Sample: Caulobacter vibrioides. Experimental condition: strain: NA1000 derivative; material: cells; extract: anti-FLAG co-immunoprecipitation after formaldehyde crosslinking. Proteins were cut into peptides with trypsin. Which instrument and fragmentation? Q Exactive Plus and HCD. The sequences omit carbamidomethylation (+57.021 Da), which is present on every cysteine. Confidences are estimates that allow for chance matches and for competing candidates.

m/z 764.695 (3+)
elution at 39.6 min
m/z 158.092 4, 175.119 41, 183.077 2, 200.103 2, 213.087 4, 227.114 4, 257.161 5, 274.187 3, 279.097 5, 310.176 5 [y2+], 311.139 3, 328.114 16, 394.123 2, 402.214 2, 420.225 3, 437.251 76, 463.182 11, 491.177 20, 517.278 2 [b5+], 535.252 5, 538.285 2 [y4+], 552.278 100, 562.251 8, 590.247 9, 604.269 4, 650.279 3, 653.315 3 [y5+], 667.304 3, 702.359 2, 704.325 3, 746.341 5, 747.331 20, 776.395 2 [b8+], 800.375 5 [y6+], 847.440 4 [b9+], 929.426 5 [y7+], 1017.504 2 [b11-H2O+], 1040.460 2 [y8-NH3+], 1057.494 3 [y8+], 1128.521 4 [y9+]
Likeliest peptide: KLSGMTGTASTEAQEFDDIYK (strong, 90%)
Modified residues: none; Molecular formula: C98H154N24O37S; Calculated monoisotopic mass: 2291.0627 Da; Explained intensity: 10%; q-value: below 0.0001; Source protein: Protein translocase subunit SecA (secA, B8H392); Protein's organism: Caulobacter vibrioides; Observed mass: 2291.063 Da; Order taken from the database: K1-M5, T6-T8, S10-E12, D18-I19, Y20-K21